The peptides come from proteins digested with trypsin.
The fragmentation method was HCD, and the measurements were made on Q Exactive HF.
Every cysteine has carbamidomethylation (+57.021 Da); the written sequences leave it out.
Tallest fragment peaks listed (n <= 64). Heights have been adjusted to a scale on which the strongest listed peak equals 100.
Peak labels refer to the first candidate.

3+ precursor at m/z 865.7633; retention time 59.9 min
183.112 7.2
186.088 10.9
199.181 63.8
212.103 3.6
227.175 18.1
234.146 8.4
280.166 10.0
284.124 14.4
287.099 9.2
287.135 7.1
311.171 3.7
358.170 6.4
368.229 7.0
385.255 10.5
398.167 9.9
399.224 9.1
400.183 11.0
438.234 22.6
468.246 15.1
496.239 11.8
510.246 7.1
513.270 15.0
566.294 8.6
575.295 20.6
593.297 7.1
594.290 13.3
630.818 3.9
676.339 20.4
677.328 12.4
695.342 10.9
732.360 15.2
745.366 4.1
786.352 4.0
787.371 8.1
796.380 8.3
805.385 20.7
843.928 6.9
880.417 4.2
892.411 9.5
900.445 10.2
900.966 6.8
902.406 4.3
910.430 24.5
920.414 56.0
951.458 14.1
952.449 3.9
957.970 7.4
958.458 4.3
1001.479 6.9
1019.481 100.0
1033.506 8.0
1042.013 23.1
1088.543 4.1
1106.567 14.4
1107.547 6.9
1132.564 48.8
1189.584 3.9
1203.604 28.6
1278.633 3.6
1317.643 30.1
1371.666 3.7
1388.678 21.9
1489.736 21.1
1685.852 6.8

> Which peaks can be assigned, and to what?
1019.481 y9, 199.181 a2, 920.414 y8, 1132.564 y10, 1317.643 y12, 1203.604 y11, 910.430 b10, 1042.013 y21^2, 438.234 y4, 1388.678 y13, 1489.736 y14, 805.385 y7, 575.295 y5, 676.339 y6, 227.175 b2, 513.270 b5, 1106.567 b12, 284.124 PAD internal, 496.239 b5-NH3, 400.183 IGDN internal, 186.088 AN internal, 900.445 y18^2, 398.167 DNPA internal, 892.411 b10-H2O, 287.099 GDN internal, 399.224 b4, 234.146 y2, 796.380 b8, 787.371 y7-H2O, 1033.506 y21-NH3^2, 957.970 y19^2, 593.297 b6-NH3, 287.135 TAN internal, 510.246 y9^2, 1001.479 y9-H2O, 1685.852 y16, 358.170 TANA internal, 902.406 y8-H2O, 1088.543 b12-H2O, 745.366 y14^2, 1189.584 b13-H2O, 1371.666 y13-NH3, 311.171 GGPV internal, 212.103 NP internal, 1278.633 b14

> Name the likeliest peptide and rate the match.
* LIGDNPADGGPVTANAIVDETHGFSK (almost certain, 99%)

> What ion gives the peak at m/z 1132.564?
m/z 1132.564 = y10; the last 10 residues (IVDETHGFSK), charge 1+.